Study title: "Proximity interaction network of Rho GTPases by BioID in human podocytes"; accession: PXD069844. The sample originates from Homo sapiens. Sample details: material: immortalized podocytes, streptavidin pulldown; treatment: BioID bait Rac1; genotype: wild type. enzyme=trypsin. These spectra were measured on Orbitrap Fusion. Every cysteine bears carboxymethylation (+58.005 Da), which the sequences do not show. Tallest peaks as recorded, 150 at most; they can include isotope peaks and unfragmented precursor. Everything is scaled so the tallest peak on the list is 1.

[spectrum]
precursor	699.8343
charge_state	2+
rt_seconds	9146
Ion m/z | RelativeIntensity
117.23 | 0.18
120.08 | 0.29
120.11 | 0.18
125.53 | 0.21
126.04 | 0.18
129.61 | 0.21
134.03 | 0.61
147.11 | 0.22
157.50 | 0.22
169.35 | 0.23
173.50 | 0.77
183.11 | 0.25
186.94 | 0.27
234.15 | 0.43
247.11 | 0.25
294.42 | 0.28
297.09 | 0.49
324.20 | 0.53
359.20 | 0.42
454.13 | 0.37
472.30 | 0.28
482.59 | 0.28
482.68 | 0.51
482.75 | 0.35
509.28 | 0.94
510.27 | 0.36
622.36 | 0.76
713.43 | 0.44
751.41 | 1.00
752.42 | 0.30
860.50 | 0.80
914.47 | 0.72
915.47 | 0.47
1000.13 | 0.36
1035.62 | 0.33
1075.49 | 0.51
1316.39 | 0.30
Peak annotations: 147.11 -> y1+ +K | 234.15 -> y2+ +S | 509.28 -> y4+ +FQ | 622.36 -> y5+ +L | 751.41 -> y6+ +E | 914.47 -> y7+ +Y | 1075.49 -> y8+ +C | 324.20 -> b3+ +(-17.03)-QVL | 183.11 -> a2+ | 454.13 -> CYE internal | 120.08 -> F immonium
Potential peptides:
  (-17.03)-QVLCYELFQSK: confident, 99%
Precursor error: +0.2 ppm | Explained intensity: 39% | Bond coverage: 7 of 10 | Protein match: Serine/threonine-protein kinase MRCK alpha (CDC42BPA, Q5VT25) | Residues: 1337-1347 | Observed mass: 1397.654 Da | Order not shown by the fragments: Q1-L3, F8-Q9